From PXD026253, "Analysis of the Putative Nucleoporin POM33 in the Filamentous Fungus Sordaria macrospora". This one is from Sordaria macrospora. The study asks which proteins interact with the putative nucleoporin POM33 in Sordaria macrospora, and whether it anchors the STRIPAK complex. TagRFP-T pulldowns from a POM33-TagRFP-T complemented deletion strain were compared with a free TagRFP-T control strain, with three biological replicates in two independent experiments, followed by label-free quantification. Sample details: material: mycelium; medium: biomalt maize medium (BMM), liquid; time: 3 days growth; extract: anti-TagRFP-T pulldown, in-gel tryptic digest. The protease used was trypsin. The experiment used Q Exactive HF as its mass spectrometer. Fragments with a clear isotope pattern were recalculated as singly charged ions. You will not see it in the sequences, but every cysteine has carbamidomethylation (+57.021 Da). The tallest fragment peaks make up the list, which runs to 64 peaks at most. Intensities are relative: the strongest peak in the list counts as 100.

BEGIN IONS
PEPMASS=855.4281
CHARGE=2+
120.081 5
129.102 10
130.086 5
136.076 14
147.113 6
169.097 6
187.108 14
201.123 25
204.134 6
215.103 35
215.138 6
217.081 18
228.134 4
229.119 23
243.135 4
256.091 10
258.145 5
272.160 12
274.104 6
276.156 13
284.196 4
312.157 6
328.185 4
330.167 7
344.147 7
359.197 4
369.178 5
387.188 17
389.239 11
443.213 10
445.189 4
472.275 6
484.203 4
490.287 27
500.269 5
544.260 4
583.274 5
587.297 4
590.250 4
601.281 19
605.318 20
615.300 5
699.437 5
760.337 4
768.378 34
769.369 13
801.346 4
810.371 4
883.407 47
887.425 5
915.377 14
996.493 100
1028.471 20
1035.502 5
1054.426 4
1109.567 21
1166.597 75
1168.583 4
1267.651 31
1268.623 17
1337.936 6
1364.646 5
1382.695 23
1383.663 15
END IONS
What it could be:
* VDIDTGIIDYDTLEK, probability 0.99
Theoretical neutral mass: 1708.8407 Da
Precursor mass error: +0.5 ppm
Explained intensity: 77%
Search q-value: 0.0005
From protein: Serine hydroxymethyltransferase (SMACR_03713, A0A8S9A4H1)
Position in protein: 246-260
Organism: Sordaria macrospora
Observed mass: 1708.842 Da
Order not fixed by the main ion series: V1-D2
Explained peaks: y8+ 996.493, y10+ 1166.597, y7+ 883.407, b2+ 215.103, y6+ 768.378, y11+ 1267.651, y4+ 490.287, internal DI-CO 201.123, internal DI 229.119, y9+ 1109.567, y5+ 605.318, b6+ 601.281, internal DT 217.081, internal IDTG 387.188, a2+ 187.108, imm. Y 136.076, y2+ 276.156, internal TGI 272.160, y3+ 389.239, y1-H2O+ 129.102, b4+ 443.213, internal DTG-H2O 256.091, internal IDT 330.167, internal DID 344.147, y4-H2O+ 472.275, y1+ 147.113, internal DTG 274.104, internal IDT-H2O 312.157, internal TL 215.138, y1-NH3+ 130.086, b6-H2O+ 583.274, y12-H2O+ 1364.646, y2-H2O+ 258.145, internal LE 243.135, y5-H2O+ 587.297, b5+ 544.260, b3+ 328.185, internal GII 284.196